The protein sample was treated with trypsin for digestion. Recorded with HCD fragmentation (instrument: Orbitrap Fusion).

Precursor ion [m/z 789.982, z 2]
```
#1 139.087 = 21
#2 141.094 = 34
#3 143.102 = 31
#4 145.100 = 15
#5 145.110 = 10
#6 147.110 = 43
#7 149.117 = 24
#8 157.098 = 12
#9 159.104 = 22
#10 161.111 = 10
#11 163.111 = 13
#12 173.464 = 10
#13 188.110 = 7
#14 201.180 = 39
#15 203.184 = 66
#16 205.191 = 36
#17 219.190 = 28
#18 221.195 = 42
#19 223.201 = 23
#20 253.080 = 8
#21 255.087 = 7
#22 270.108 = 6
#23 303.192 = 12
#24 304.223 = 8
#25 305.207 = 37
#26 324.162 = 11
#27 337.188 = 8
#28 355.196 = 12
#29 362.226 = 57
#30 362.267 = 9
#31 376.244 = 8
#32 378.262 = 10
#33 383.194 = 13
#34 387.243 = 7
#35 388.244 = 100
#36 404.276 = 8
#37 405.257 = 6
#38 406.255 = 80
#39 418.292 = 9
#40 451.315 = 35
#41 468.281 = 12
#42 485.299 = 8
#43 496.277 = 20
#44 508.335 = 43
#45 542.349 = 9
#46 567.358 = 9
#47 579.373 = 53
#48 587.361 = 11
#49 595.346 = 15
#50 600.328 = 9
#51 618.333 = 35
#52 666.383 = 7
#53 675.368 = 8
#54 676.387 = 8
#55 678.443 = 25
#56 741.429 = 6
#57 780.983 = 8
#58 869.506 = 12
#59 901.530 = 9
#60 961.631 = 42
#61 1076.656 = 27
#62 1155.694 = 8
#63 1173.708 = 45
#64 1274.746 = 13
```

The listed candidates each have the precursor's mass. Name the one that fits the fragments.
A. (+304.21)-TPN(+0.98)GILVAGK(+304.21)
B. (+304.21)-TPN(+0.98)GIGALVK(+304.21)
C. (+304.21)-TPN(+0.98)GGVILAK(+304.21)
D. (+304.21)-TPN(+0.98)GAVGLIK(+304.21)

Choose A, (+304.21)-TPN(+0.98)GILVAGK(+304.21). b and y ions that find a matching peak: 12 for A, 8 for B, 8 for C and 8 for D.

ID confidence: confident
What each peak is: 270.108 internal PN(+0.98)G; 378.262 a1; 383.194 internal PN(+0.98)GI; 406.255 b1; 451.315 y1; 485.299 b2-18; 496.277 internal PN(+0.98)GIL; 508.335 y2; 579.373 y3; 587.361 y9^2; 595.346 internal PN(+0.98)GILV; 600.328 b3-18; 618.333 b3; 675.368 b4; 678.443 y4; 780.983 precursor-18^2; 901.530 b6; 961.631 y7; 1076.656 y8; 1173.708 y9